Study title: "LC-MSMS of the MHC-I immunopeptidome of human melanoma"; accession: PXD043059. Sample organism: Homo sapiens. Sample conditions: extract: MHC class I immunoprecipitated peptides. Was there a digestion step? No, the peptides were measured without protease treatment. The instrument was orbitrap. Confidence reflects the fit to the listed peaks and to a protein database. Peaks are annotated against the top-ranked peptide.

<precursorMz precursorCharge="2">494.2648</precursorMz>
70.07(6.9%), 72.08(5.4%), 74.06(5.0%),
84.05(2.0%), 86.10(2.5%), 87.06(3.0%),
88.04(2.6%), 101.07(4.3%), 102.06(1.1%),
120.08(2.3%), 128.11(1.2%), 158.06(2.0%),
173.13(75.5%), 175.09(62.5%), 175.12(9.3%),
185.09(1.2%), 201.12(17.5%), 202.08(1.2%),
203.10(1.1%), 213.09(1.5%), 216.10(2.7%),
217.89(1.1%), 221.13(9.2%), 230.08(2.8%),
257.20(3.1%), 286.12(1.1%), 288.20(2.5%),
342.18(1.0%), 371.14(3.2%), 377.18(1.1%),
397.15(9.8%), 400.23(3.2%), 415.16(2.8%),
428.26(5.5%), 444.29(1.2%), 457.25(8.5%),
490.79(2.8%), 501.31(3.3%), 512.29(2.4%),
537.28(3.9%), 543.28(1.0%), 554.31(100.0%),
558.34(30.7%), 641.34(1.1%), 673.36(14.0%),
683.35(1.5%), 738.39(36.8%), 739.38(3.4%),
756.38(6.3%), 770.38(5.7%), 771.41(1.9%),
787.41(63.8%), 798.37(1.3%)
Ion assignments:
| m/z | ion |
|---|---|
| 175.12 | y1+ |
| 288.20 | y2+ |
| 444.29 | y4+ |
| 501.31 | y5+ |
| 558.34 | y6+ |
| 673.36 | y7+ |
| 787.41 | y8+ |
| 201.12 | b2+ |
| 770.38 | y8-NH3+ |
| 74.06 | a1+ |
| 173.13 | a2+ |
| 202.08 | int. ND-CO |
| 230.08 | int. ND |
| 72.08 | imm. V |
| 86.10 | imm. L/I |
| 87.06 | imm. N |
| 88.04 | imm. D |
Candidate peptides:
1. TVNDGGGVLR, secure
Modified residues: none
Monoisotopic mass: 986.5145 Da
Error: +0.5 ppm
Intensity explained: 45%
Cleavages seen: 7 of 9
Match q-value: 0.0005
Measured neutral mass: 986.515 Da
Order not fixed by the main ion series: T1-V2, G7-V8